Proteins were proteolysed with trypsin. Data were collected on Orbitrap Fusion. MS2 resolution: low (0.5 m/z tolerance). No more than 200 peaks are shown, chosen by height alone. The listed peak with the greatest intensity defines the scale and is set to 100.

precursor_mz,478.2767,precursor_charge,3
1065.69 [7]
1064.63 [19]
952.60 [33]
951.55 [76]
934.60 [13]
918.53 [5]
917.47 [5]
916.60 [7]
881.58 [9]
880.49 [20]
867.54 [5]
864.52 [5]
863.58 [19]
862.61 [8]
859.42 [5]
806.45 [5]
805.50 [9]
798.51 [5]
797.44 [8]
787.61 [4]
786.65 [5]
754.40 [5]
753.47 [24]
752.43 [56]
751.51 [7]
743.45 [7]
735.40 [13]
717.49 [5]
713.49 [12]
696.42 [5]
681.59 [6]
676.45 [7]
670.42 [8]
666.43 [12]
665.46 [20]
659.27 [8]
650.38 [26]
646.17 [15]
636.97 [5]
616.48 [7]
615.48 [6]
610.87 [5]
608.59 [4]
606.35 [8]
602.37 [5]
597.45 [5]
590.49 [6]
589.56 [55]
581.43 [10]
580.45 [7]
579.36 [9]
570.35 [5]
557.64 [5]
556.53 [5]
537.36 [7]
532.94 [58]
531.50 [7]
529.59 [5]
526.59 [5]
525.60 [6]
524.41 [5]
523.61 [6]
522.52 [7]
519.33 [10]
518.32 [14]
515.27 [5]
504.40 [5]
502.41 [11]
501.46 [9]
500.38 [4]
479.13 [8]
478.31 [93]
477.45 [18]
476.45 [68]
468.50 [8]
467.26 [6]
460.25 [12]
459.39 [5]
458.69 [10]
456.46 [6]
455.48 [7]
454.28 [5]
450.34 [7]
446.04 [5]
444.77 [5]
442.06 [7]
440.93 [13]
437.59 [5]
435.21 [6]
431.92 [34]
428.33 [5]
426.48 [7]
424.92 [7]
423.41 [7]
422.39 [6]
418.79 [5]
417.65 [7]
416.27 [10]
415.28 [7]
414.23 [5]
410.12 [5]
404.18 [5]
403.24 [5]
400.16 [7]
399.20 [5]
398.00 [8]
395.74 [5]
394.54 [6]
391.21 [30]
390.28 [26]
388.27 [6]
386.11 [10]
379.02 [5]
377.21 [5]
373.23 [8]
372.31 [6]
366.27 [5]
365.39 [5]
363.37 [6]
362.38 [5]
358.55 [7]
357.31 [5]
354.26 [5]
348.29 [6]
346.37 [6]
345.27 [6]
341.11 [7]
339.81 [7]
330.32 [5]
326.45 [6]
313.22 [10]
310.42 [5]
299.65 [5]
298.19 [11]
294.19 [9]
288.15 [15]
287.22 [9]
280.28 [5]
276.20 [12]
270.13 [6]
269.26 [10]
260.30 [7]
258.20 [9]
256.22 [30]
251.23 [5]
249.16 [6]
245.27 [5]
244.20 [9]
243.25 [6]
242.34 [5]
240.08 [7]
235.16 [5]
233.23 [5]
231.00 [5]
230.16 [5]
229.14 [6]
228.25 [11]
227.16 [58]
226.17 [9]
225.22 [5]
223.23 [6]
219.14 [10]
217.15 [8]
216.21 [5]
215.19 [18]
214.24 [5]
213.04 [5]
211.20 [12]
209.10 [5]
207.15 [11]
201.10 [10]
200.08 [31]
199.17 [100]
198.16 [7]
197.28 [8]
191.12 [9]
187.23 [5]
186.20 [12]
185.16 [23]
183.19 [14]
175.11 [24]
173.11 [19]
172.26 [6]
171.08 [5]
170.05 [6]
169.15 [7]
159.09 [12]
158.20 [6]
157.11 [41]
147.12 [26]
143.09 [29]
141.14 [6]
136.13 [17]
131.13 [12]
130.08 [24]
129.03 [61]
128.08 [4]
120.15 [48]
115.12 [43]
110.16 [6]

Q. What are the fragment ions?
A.
147.12	y1 +K
276.20	y2 +E
390.28	y3 +N
518.32	y4 +K
665.46	y5 +F
752.43	y6 +S
880.49	y7 +Q
440.93	y7²⁺
951.55	y8 +A
1064.63	y9 +I
532.94	y9²⁺
589.56	y10²⁺ +L
646.17	y11²⁺ +I
143.09	b2 +AA
256.22	b3 +I
579.36	b11²⁺
258.20	y2-H2O
373.23	y3-NH3
431.92	y7-H2O²⁺
115.12	a2
120.15	imm(F)
666.43	y5+i
753.47	y6+i
881.58	y7+i
952.60	y8+i
1065.69	y9+i

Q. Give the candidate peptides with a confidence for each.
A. AAILIAQSFKNEK
P(correct): 0.99
Close rivals: nothing close

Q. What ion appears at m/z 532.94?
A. m/z 532.94 is labelled y9²⁺, which refers to the last 9 residues (IAQSFKNEK), charge 2+.

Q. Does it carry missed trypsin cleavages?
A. Uncut after K10; total 1.

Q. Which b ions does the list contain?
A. b2, b3 and b11.